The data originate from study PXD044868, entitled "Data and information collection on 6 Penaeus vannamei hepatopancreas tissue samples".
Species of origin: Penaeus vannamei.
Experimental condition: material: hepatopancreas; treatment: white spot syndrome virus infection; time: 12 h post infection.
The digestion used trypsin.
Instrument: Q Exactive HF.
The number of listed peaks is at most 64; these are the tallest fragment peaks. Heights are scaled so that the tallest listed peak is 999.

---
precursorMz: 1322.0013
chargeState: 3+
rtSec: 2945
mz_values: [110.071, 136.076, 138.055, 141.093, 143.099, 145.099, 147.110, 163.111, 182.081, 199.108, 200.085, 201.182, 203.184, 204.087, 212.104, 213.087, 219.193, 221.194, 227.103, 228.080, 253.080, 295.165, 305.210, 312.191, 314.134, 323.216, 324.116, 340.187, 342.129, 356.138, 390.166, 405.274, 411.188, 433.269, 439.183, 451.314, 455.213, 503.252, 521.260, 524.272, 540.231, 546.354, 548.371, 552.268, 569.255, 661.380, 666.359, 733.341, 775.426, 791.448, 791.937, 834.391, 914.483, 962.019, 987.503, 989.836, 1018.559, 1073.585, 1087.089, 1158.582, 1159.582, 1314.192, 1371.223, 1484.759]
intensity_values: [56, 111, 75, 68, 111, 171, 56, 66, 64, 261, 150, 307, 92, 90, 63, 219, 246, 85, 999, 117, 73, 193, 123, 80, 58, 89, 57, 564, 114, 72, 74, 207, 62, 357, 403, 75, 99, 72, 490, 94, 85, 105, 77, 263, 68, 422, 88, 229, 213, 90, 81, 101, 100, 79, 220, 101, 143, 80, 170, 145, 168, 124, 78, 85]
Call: [iTRAQ8plex]-QIDNPDYK[iTRAQ8plex]GPWIHPEIDNPEYTPDPEIY
P(correct): 90%
Molecular formula: C168[13C]14H263N41[15N]2O56; Precursor mass error: +9.0 ppm; Matched intensity: 54%; Bond coverage: 16 of 27; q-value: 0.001; Neutral mass: 3962.982 Da; Residues the ladder does not order: P5-D6, Y7-K8, G9-W11, P14-D17, P19-Y21, P23-D24, P25-E26
Assigned peaks:
y1 182.081
y2 295.165
y4 521.260
y6 733.341
y7 834.391
b1 433.269
b2 546.354
b3 661.380
b4 775.426
b6 987.503
b8(2+) 791.937
b11(2+) 962.019
b12(2+) 1018.559
b13(2+) 1087.089
b17(2+) 1314.192
b18(2+) 1371.223
y4-H2O 503.252
a1 405.274
internal TPD 314.134
internal DPE-H2O 324.116
internal PEI 340.187
internal DPE 342.129
internal PEY 390.166
internal TPDP 411.188
internal PDPE 439.183
internal PEID 455.213
internal PDPEI 552.268
internal PEIDN 569.255
Imm-H 110.071
Imm-Y 136.076
whole tag 305.210